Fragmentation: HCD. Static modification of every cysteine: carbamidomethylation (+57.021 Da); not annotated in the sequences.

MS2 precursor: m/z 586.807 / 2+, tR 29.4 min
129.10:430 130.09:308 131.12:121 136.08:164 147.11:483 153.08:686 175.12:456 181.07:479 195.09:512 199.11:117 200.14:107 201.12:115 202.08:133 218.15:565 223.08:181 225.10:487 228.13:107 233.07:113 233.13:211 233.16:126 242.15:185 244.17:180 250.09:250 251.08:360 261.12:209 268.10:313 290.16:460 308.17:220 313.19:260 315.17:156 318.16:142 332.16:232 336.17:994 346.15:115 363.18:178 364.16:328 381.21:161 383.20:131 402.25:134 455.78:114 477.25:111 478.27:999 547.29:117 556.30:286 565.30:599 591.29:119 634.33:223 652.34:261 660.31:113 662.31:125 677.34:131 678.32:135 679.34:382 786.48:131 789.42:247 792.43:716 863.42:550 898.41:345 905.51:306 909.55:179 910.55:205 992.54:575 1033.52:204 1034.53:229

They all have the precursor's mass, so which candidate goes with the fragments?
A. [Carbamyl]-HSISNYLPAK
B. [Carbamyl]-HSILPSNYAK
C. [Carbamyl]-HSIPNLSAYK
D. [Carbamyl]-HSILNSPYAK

Candidate D. How many b and y ions match? 7 for A, 9 for B, 7 for C and 11 for D.

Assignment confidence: 99%
Annotated peaks: 147.11 [y1], 218.15 [y2], 381.21 [y3], 478.27 [y4], 565.30 [y5], 679.34 [y6], 792.43 [y7], 905.51 [y8], 992.54 [y9], 181.07 [b1], 268.10 [b2], 129.10 [y1-H2O], 130.09 [y1-NH3], 200.14 [y2-H2O], 201.12 [y2-NH3], 547.29 [y5-H2O], 662.31 [y6-NH3], 250.09 [b2-H2O], 363.18 [b3-H2O], 591.29 [b5-NH3], 677.34 [b6-H2O], 678.32 [b6-NH3], 153.08 [a1], 202.08 [internal-NS], 228.13 [internal-LN], 233.13 [internal-PY-CO], 261.12 [internal-PY], 315.17 [internal-LNS], 332.16 [internal-PYA], 136.08 [Imm-Y]